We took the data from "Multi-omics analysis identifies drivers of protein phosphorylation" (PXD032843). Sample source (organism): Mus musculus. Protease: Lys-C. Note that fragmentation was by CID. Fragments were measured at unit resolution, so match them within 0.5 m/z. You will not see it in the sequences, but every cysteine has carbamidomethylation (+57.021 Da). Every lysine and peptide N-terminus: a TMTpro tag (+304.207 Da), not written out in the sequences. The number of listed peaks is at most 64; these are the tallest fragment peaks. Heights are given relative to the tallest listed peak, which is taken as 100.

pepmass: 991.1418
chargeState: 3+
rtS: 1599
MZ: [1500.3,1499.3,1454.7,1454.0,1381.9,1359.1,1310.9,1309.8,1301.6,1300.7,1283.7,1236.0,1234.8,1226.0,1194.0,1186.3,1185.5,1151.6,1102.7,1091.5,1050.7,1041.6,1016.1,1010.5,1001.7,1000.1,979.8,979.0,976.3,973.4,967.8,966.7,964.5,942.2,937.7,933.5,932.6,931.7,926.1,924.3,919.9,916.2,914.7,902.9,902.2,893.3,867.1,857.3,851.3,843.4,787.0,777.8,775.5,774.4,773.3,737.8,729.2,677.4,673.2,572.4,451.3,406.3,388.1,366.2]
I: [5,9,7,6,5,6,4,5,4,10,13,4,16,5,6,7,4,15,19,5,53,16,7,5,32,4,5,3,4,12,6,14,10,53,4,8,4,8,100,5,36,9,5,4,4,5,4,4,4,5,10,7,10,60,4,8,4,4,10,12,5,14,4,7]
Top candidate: TPS(ph)PKEEDEEAES(ph)PPEK 98%
Elemental formula: C103[13C]21H200N22[15N]6O50P2
Bond coverage: 9 of 16
Protein's organism: Mus musculus
Stretches of unproven order: P2-S3, P4-D8, A11-E12, P15-E16
Labelled peaks:
y4 774.4
b13-H3PO4²⁺ 1050.7
y14-H3PO4²⁺ 1102.7
y16-H3PO4²⁺ or y15²⁺ 1234.8
y14²⁺ 1151.6
b1 406.3
y16²⁺ 1283.7
b3-H3PO4 572.4
y4 iso1 775.5
a6 1300.7
b8²⁺ 787.0
b10²⁺ 916.2
b8-H3PO4²⁺ 737.8
b12²⁺ 1016.1
y15-H3PO4²⁺ 1186.3
y1 451.3
y5-NH3 924.3
y5-H3PO4 843.4
b10-H3PO4²⁺ 867.1
y3 677.4
y11-H3PO4²⁺ 773.3
b9²⁺ 851.3